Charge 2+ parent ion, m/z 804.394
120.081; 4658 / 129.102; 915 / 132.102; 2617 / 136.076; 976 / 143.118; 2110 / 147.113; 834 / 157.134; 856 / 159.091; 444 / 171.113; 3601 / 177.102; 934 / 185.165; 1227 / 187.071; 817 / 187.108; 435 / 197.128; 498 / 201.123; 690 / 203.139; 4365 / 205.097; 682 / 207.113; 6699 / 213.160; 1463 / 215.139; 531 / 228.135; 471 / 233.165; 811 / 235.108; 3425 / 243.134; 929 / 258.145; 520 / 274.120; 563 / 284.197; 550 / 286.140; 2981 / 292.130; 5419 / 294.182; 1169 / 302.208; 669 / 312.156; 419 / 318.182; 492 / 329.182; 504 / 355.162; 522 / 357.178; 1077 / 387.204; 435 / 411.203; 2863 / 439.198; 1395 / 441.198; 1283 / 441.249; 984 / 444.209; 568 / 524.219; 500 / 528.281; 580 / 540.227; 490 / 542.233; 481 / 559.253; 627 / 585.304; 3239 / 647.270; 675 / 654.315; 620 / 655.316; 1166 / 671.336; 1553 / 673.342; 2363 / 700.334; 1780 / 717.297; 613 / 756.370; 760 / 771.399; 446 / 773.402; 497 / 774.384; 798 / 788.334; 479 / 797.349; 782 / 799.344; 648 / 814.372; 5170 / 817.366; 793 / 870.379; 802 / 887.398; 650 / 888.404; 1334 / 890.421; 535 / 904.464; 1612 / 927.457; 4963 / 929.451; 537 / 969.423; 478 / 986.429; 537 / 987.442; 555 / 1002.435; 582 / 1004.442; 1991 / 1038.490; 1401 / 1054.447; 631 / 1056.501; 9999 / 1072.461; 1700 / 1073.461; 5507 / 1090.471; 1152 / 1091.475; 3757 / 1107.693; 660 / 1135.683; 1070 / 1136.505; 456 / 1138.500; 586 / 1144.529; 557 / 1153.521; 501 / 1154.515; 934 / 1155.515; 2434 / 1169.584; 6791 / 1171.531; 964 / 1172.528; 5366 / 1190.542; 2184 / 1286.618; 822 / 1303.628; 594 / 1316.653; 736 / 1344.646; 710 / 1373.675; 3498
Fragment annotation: 147.11: y1, 294.18: y2, 441.25: y3, 528.28: y4, 585.30: y5, 700.33: y6, 814.37: y7, 927.46: y8, 1056.50: y9, 1169.58: y10, 1316.65: y11, 1373.68: y12, 235.11: b2, 292.13: b3, 439.20: b4, 129.10: y1-H2O, 797.35: y7-NH3, 1038.49: y9-H2O, 274.12: b3-H2O, 207.11: a2, 411.20: a4, 177.10: FG-CO internal, 205.10: FG internal, 215.14: IE-CO internal, 228.14: IN internal, 243.13: IE internal, 318.18: GFI internal, 357.18: EIN internal, 120.08: Imm-F
Call: SFGFIEINDGSFFK, probability 99%
Mods: none; Explained intensity: 47%; Cleavages seen: 12 of 13; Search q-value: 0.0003; Precursor neutral mass: 1606.773 Da

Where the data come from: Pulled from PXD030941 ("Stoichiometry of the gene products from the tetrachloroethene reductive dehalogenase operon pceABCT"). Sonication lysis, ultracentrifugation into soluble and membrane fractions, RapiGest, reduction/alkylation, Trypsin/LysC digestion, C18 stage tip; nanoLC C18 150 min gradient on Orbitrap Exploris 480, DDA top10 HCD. The digest was prepared with trypsin. For these measurements the instrument was Orbitrap Exploris 480.